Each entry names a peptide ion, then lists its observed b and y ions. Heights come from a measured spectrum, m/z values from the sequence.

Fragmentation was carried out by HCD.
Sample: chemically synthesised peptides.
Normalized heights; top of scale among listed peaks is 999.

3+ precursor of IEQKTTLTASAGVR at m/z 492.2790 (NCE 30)
175.119 = 164 y1+
243.134 = 308 b2+
245.143 = 18 y5++
331.209 = 318 y3+
371.193 = 28 b3+
402.246 = 407 y4+
458.261 = 24 b8++
489.278 = 999 y5+
537.295 = 15 b10++
552.822 = 80 y11++
560.315 = 775 y6+
600.335 = 24 b5+
616.852 = 16 y12++
661.363 = 617 y7+
681.373 = 73 y13++
701.383 = 129 b6+
774.447 = 136 y8+
814.467 = 82 b7+
875.495 = 98 y9+
915.515 = 47 b8+
976.542 = 170 y10+

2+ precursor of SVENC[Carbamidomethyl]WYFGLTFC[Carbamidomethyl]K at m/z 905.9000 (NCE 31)
147.113 = 143 y1+
187.108 = 535 b2+
307.143 = 692 y2+
316.150 = 156 b3+
430.193 = 252 b4+
454.212 = 468 y3+
555.260 = 645 y4+
590.224 = 160 b5+
668.344 = 153 y5+
725.365 = 811 y6+
872.433 = 999 y7+
1035.497 = 867 y8+
1221.576 = 427 y9+
1381.607 = 168 y10+

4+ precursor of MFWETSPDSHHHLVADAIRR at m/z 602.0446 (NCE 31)
175.119 = 252 y1+
258.174 = 307 y4++
279.116 = 358 b2+
457.283 = 89 y8++
471.260 = 260 y12+++
515.341 = 160 y4+
525.812 = 213 y9++
541.954 = 999 y14+++
570.964 = 419 y15+++
594.238 = 105 b4+
594.341 = 302 y10++
604.647 = 246 y16+++
647.661 = 178 y17+++
662.871 = 109 y11++
701.405 = 100 y6+
706.387 = 375 y12++
709.688 = 99 y18+++
763.900 = 107 y13++
812.427 = 957 y14++
855.943 = 276 y15++
906.467 = 720 y16++
970.988 = 318 y17++

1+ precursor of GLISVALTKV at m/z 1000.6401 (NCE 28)
171.113 = 24 b2+
246.181 = 165 y2+
284.197 = 171 b3+
347.229 = 246 y3+
371.229 = 332 b4+
460.313 = 455 y4+
470.297 = 216 b5+
531.350 = 678 y5+
541.334 = 999 b6+
630.419 = 225 y6+
654.419 = 446 b7+
717.451 = 307 y7+
755.466 = 544 b8+
830.535 = 96 y8+
883.561 = 203 b9+